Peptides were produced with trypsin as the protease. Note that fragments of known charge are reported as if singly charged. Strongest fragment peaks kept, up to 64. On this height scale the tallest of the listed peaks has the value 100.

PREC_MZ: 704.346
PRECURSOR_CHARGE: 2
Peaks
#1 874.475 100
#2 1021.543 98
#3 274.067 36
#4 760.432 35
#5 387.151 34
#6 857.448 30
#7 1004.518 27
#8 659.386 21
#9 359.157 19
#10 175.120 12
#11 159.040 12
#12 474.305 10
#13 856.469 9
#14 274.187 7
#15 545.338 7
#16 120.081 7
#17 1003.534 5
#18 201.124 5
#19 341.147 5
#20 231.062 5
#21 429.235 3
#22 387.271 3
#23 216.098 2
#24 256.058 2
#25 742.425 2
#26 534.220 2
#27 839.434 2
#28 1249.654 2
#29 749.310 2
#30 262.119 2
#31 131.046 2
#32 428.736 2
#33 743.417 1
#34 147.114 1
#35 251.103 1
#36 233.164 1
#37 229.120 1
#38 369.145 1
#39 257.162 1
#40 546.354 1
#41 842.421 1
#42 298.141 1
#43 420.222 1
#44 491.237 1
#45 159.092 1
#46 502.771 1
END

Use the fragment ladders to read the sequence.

The neutral mass is 1406.677 Da for the 2+ precursor at m/z 704.346.

y-ion ladder, read starting at the C-terminus, from H2O plus a proton (19.018):
y1 175.120: +156.102 = R
y2 274.187: +99.067 = V
y3 387.271: +113.084 = L/I
y4 474.305: +87.034 = S
y5 545.338: +71.033 = A
y6 659.386: +114.048 = N
y7 760.432: +101.046 = T
y8 874.475: +114.043 = N
y9 1021.543: +147.068 = F
y11 1249.654: +228.111 = a mass that would fit D + L/I, or E + V, or M + P
End of the y ladder to MH+: 158.03 = D with the terminal +43.01

b fragments, read from the N-terminus, starting with one proton (1.007):
b1 159.040: +158.033 = D with the terminal +43.01
b2 274.067: +115.027 = D
b3 387.151: +113.084 = L/I
b4 534.220: +147.069 = F
b6 749.310: +215.090 = a mass that would fit N + T, or Q + S

Calculated mass 1406.679 Da; matched peptide (carb)-DDLFNTNASIVR. Caveat: nothing in these steps tells L from I.

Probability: 0.90
Ions assigned: immonium F = 120.081 | a(1)+ = 131.046 | b(1)+ = 159.040 | y(1)+ = 175.120 | int(SI) = 201.124 | int(NT) = 216.098 | int(DL) = 229.120 | b(2)-H2O+ = 256.058 | y(2)-NH3+ = 257.162 | int(FN) = 262.119 | b(2)+ = 274.067 | y(2)+ = 274.187 | a(3)+ = 359.157 | b(3)-H2O+ = 369.145 | b(3)+ = 387.151 | y(3)+ = 387.271 | y(8)-H2O++ = 428.736 | y(4)+ = 474.305 | b(4)+ = 534.220 | y(5)+ = 545.338 | y(6)+ = 659.386 | y(7)-H2O+ = 742.425 | b(6)+ = 749.310 | y(7)+ = 760.432 | y(8)-H2O+ = 856.469 | y(8)-NH3+ = 857.448 | y(8)+ = 874.475 | y(9)-H2O+ = 1003.534 | y(9)-NH3+ = 1004.518 | y(9)+ = 1021.543 | y(11)+ = 1249.654